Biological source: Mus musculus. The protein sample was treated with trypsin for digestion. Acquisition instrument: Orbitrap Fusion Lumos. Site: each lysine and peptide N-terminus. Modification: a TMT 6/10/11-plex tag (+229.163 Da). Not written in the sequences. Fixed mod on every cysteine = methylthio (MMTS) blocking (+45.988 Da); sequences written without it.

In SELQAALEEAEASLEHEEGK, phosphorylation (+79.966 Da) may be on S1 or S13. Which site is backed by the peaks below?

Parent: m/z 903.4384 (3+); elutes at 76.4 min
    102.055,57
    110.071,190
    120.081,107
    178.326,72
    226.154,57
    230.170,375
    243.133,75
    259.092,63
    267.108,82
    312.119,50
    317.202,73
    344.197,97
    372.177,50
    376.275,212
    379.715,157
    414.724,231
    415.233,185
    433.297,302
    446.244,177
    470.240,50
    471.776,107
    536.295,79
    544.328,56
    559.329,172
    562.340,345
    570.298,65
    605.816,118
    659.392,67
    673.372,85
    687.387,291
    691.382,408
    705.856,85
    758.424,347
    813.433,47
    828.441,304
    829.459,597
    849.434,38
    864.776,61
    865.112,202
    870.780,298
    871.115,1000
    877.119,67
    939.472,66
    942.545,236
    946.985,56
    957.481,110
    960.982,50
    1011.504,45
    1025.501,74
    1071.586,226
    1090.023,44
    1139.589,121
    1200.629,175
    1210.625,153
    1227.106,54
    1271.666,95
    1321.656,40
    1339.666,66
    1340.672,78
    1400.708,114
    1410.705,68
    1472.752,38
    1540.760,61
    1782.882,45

The observation of b4 at 687.387, b5 at 758.424 and b6 at 829.459 is consistent with S13 and inconsistent with S1. SELQAALEEAEAS(+79.97)LEHEEGK, with S13 as the site.

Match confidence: 99%
Identified fragments: 376.275 [y1], 433.297 [y2], 562.340 [y3], 691.382 [y4], 828.441 [y5], 414.724 [y5²⁺], 957.481 [y6], 317.202 [b1], 446.244 [b2], 559.329 [b3], 687.387 [b4], 758.424 [b5], 829.459 [b6], 942.545 [b7], 1071.586 [b8], 1200.629 [b9], 1271.666 [b10], 1400.708 [b11], 544.328 [y3-H2O], 673.372 [y4-H2O], 939.472 [y6-H2O], 470.240 [y6-H2O²⁺], 1139.589 [y8-H3PO4], 570.298 [y8-H3PO4²⁺], 1210.625 [y9-H3PO4], 605.816 [y9-H3PO4²⁺], 1339.666 [y10-H3PO4], 1410.705 [y11-H3PO4], 705.856 [y11-H3PO4²⁺], 1540.760 [b13-H3PO4], 1782.882 [b15-H3PO4], 659.392 [a4], 870.780 [parent-H3PO4³⁺], 243.133 [int(EL)], 259.092 [int(EE)], 267.108 [int(EH)], 372.177 [int(LEE)], 102.055 [immonium E], 110.071 [immonium H], 230.170 [cleaved tag], 1340.672 [y10-H3PO4 M+1]